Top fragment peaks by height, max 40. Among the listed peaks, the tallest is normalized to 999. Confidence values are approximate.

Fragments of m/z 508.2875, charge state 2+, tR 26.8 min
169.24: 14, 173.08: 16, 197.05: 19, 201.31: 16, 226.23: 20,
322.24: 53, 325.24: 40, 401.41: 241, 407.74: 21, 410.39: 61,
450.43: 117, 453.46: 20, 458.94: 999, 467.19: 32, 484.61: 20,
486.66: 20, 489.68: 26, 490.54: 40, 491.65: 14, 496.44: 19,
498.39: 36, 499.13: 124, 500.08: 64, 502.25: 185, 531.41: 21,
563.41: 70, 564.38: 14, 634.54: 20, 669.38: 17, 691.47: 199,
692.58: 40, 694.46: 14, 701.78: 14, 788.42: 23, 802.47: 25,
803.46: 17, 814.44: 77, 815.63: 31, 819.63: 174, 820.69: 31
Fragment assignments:
322.24: y2 +FR
450.43: y3 +Q
563.41: y4 +L
634.54: y5 +A
691.47: y6 +G
819.63: y7 +Q
410.39: y7^2+
458.94: y8^2+ +P
325.24: b3 +VPQ
453.46: b5 +GA
694.46: b7 +LQ
802.47: y7-17
169.24: a2
499.13: parent-18^2+
564.38: y4 isotope
692.58: y6 isotope
803.46: y7-17 isotope
820.69: y7 isotope
Best match: VPQGALQFR
ID confidence: almost certain
Not ruled out: none found
Modifications: none
Formula: C46H74N14O12
Monoisotopic mass: 1014.5611 Da
Mass error: -0.6 ppm
Measured neutral mass: 1014.560 Da
Residues the ladder does not order: F8-R9

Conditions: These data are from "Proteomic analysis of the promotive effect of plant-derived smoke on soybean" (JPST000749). Sample conditions: organism: Glycine max (soybean). The peptides result from digestion with trypsin. Mass spectrometer used: LTQ Orbitrap. Low-resolution MS/MS; allow 0.5 m/z on fragment masses.